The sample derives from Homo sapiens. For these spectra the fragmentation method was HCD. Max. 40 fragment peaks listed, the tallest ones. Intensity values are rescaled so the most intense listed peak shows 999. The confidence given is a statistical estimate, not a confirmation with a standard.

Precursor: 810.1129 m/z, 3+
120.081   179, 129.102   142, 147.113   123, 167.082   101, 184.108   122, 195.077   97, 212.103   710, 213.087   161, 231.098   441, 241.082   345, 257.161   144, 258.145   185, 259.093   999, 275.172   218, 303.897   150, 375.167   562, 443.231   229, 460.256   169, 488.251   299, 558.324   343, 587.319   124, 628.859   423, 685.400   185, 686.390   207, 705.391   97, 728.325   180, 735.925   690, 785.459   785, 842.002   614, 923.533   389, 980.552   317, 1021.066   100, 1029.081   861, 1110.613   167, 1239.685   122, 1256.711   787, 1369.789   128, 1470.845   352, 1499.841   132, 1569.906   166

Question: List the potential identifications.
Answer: EELPNYLVTLPARLNFPSVQK, very strong

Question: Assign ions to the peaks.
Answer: 120.081 immonium F, 129.102 y1-H2O, 147.113 y1, 184.108 internal PN-CO, 212.103 internal PN, 231.098 a2, 241.082 b2-H2O, 257.161 y2-H2O, 258.145 y2-NH3, 259.093 b2, 275.172 y2, 375.167 internal PNY, 488.251 internal LPNY, 558.324 y5, 587.319 internal PNYLV, 628.859 y11 2+, 685.400 y12 2+, 686.390 y18 3+, 705.391 y6, 728.325 b6-H2O, 735.925 y13 2+, 785.459 y14 2+, 842.002 y15 2+, 923.533 y16 2+, 980.552 y17 2+, 1029.081 y18 2+, 1239.685 y11-NH3, 1256.711 y11, 1369.789 y12, 1470.845 y13, 1569.906 y14